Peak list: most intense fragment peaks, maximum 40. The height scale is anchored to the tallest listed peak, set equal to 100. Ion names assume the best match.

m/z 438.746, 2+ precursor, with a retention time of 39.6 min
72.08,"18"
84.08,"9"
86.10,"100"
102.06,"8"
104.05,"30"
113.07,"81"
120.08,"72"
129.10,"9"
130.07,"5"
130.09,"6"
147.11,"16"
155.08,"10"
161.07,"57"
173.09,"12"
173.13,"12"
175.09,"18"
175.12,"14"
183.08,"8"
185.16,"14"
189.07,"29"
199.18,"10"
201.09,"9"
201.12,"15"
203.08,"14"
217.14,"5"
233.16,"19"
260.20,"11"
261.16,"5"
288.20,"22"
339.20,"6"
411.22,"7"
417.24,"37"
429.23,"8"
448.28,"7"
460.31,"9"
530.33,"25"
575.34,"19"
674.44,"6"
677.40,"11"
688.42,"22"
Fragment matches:
147.11 y1
260.20 y2
460.31 y4
575.34 y5
688.42 y6
189.07 b2
129.10 y1-H2O
130.09 y1-NH3
161.07 a2
429.23 int. LDTV
72.08 immonium V
84.08 immonium K-NH3
86.10 immonium L/I
104.05 immonium M
ID: GMLDTVIK (confident, 99%)
Elemental formula: C38H69N9O12S
Theoretical neutral mass: 875.4786 Da
Intensity explained: 43%
Organism: Psylliodes chrysocephalus

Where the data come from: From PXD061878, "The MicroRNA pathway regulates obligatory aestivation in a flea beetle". Organism of origin: Psylliodes chrysocephalus. Conditions of this sample: material: whole body, adult females (pool of 4). The proteins underwent trypsin digestion. The peptide ions were fragmented by HCD; the mass spectrometer was Q Exactive.